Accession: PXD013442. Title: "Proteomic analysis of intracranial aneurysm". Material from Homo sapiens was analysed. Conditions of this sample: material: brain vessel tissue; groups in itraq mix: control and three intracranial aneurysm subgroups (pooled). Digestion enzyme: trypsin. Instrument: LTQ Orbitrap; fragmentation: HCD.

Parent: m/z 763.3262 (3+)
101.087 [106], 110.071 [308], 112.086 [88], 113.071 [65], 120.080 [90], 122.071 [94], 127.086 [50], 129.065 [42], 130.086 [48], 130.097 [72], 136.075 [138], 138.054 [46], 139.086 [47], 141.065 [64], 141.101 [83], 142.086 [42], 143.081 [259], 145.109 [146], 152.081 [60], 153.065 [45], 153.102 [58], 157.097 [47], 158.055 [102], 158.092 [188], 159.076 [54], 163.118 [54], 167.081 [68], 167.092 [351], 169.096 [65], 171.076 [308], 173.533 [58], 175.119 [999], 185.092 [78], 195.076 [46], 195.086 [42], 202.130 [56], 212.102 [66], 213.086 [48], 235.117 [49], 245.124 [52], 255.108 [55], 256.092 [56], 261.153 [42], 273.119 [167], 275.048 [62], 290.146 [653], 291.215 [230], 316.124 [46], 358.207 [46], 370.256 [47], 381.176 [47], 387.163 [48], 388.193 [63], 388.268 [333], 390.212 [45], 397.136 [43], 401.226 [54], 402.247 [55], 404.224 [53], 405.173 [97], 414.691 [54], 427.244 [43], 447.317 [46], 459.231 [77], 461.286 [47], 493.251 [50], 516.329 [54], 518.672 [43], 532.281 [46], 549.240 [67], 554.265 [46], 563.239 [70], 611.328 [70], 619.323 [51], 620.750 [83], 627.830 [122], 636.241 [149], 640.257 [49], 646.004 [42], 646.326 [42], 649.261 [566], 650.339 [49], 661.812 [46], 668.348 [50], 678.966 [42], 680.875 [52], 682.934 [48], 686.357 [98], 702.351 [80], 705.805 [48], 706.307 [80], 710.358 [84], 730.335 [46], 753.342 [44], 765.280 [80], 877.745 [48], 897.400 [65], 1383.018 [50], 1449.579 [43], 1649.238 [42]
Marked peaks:
m/z 175.119: y1
m/z 290.146: y2
m/z 405.173: y3
m/z 636.241: y5
m/z 765.280: y6
m/z 668.348: b4
m/z 414.691: b5++
m/z 563.239: b7++
m/z 649.261: b9++
m/z 705.805: b10++
m/z 158.092: y1-NH3
m/z 273.119: y2-NH3
m/z 387.163: y3-H2O
m/z 261.153: b3-H2O++
m/z 650.339: b4-H2O
m/z 640.257: b9-H2O++
m/z 753.342: b11-H2O++
m/z 110.071: Imm-H
m/z 112.086: Imm-R-NH3
m/z 145.109: cleaved tag
m/z 706.307: b10++ isotope
Best candidate: (+144.10)-VH(+57.02)TEC(+57.02)C(+57.02)HGDLLEC(+57.02)ADDR
Match confidence: 55%
Also possible: (+144.10)-VHTE(+57.02)C(+57.02)C(+57.02)HGDLLEC(+57.02)ADDR - 15%; another sequence or form - 30%